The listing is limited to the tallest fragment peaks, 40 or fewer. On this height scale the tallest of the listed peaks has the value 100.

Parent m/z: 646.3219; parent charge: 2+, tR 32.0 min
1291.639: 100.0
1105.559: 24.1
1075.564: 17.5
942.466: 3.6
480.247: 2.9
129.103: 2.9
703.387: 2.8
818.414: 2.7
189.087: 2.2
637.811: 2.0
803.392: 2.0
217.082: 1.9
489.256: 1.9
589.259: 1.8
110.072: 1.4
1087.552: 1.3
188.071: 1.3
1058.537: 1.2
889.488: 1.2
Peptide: SETRDTLRQW (prob. 99%)
Modifications: none
Mass error: -1.9 ppm
Matched intensity: 82%
Cleavages seen: 6 of 9
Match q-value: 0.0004
Protein match: Ras and Rab interactor 2 (RIN2, Q8WYP3)
Residues: 762-771
Measured neutral mass: 1290.629 Da
Stretches of unproven order: S1-E2, T3-R4, T6-L7
Peak labels:
189.087 a(2)
217.082 b(2)
480.247 b(8)++
489.256 y(3)
589.259 b(5)
637.811 precursor-NH3++
703.387 y(5)
803.392 b(7)
818.414 y(6)
942.466 b(8)-NH3
1058.537 y(8)-NH3
1075.564 y(8)
1087.552 b(9)
1291.639 precursor

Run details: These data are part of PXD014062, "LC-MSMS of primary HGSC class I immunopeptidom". The sample was obtained from Homo sapiens. Sample details: material: ovarian tumor tissue; clinical group: high-grade serous ovarian carcinoma; extract: MHC class I immunoprecipitated peptides (W6/32). Digestion enzyme: none used. Which instrument? Q Exactive HF.